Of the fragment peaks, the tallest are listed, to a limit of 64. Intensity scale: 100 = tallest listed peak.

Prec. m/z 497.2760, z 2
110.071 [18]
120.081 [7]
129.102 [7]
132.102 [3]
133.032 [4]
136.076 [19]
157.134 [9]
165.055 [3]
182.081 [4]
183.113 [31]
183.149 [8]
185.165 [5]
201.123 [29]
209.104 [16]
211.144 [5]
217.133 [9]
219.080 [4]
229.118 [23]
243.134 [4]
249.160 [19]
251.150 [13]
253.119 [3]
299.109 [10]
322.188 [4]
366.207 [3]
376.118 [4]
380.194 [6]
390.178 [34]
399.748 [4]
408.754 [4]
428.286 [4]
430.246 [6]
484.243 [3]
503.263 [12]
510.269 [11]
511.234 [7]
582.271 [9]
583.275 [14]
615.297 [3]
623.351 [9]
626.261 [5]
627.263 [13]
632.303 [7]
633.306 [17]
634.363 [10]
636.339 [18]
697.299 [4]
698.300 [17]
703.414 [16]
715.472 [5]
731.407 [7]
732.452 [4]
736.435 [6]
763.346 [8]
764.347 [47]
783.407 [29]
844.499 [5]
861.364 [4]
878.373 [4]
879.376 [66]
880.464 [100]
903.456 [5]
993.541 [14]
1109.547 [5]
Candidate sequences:
1. LPFGKTTVM	high, 98%
Mods: none
Calculated mass: 992.5365 Da
Backbone bonds with an ion: 4 of 8
Protein match: Ubiquitin-like protein 3 (UBL3, O95164)
Location: 78-86
Taxon: Homo sapiens
Residues whose order the peaks leave open: G4-V8
Peak annotations: 120.081 (immonium F), 183.149 (a_2), 211.144 (b_2), 430.246 (int(PFGK)), 636.339 (y_6), 783.407 (y_7), 844.499 (b_8), 880.464 (y_8), 993.541 (parent)
Likely also present: LDMEIHAY [z=2] - 182.081 (y_1), 229.118 (b_2), 253.119 (y_2), 390.178 (y_3), 503.263 (y_4), 632.303 (y_5), 763.346 (y_6), 878.373 (y_7)

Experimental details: Sampled organism(s): Homo sapiens. Sample details: material: primary tumor tissue (rectum); clinical group: rectum adenocarcinoma; extract: HLA class I peptides (W6/32 immunoprecipitation). No digest: the peptides were measured without adding a protease. The experiment used Orbitrap Ascend as its mass spectrometer.